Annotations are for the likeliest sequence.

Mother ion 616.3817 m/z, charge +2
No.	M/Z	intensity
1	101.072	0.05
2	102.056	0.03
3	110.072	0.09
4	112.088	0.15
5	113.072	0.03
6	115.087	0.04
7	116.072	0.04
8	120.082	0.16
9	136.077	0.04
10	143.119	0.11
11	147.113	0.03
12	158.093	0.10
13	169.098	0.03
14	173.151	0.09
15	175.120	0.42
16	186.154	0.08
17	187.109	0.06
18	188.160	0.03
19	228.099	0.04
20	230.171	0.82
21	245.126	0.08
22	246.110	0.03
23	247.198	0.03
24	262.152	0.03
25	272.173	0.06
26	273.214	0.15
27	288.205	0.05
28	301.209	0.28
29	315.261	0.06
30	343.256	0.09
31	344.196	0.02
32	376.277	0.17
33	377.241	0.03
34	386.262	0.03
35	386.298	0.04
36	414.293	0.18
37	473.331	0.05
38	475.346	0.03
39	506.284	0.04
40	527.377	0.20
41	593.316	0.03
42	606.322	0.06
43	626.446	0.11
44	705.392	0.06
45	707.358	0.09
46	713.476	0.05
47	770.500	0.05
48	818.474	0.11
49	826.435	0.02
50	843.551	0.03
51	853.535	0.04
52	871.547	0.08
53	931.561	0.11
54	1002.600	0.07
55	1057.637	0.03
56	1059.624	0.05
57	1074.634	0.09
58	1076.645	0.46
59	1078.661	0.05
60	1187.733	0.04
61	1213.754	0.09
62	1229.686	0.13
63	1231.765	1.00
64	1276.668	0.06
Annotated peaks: {"y1 +R": 175.12, "y2 +S": 262.15, "y6": 606.32, "y7 +V": 705.39, "y8 +L": 818.47, "y9 +I": 931.56, "b1 +[+229.1629]-A": 301.21, "b2 +I": 414.29, "b3 +L": 527.38, "b4 +V": 626.45, "b5 +S": 713.48, "b6 +G": 770.50, "b7 +T": 871.55, "y1-NH3": 158.09, "y2-NH3": 245.13, "y3-NH3": 344.20, "b7-H2O": 853.54, "a1": 273.21, "a2": 386.30, "a7": 843.55, "precursor": 1231.77, "int(SGT-H2O)": 228.10, "int(SGT)": 246.11, "Imm-R-NH3": 112.09, "cleaved tag": 230.17}
Potential peptides:
* [+229.1629]-AILVSGTVSR - 99%
Modified residues: a TMT 6/10/11-plex tag on the N-terminus
Molecular formula: C51[13C]4H99N14[15N]O16
Calculated mass: 1230.7499 Da
Bond coverage: 9 of 9

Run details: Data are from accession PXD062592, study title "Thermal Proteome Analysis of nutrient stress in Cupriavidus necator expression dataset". The biological material was derived from Cupriavidus necator H16. Sample details: strain: H16; material: cells. Proteolytic enzyme: trypsin. The peptides were measured on Q Exactive. Note that fragments of known charge are reported as if singly charged.